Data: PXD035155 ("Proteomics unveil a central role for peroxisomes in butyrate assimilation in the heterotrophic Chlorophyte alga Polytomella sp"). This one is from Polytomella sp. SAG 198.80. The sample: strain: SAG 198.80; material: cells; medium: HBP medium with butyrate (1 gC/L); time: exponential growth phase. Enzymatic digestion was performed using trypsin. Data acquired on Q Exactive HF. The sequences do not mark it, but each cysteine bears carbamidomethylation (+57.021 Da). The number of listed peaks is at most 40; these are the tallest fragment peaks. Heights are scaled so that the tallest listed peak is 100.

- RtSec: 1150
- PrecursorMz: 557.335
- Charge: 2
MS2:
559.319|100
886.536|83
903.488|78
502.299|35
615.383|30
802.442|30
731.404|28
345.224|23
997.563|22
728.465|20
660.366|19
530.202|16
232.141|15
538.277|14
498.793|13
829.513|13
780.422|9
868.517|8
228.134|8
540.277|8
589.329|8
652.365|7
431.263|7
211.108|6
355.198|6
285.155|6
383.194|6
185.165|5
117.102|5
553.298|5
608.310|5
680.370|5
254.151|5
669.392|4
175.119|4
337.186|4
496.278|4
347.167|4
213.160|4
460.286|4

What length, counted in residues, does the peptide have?
11 residues.

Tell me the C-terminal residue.
Lysine (K)

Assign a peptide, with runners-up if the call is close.
VQGTLIANVAK, 0.99

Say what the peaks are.
431.263 is y4 | 502.299 is y5 | 615.383 is y6 | 728.465 is y7 | 829.513 is y8 | 886.536 is y9 | 228.134 is b2 | 285.155 is b3 | 997.563 is y10-NH3 | 498.793 is y10-H2O^2 | 211.108 is b2-NH3 | 780.422 is b8-NH3

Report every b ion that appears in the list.
b2 and b3.

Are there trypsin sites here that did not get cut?
No missed sites.

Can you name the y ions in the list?
y4, y5, y6, y7, y8 and y9.

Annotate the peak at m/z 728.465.
The ion at m/z 728.465 is y7, corresponding to the last 7 residues (LIANVAK), charge 1+.